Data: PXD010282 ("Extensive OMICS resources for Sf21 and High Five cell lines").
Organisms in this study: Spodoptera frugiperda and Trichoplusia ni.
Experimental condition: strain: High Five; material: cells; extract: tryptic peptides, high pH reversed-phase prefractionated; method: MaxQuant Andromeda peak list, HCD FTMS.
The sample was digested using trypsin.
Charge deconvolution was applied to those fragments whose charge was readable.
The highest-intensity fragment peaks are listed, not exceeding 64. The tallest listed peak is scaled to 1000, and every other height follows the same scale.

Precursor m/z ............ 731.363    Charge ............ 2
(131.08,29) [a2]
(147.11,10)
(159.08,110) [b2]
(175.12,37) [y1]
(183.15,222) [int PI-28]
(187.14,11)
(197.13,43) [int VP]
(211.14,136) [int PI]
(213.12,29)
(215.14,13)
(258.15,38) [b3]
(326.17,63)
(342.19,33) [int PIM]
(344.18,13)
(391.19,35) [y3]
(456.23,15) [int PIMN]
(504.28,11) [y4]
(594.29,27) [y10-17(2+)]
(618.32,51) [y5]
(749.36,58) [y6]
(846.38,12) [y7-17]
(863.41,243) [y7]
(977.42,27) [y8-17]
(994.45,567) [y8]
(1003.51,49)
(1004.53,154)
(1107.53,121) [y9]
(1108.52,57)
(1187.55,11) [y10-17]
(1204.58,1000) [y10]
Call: SAVPIMNMNLSER, very strong
Backbone bonds with an ion: 10 of 12 | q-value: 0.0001 | Protein: mRNA export factor (LOC113494401, A0A7E5VJP8) | Order not fixed by the main ion series: S1-A2, S11-E12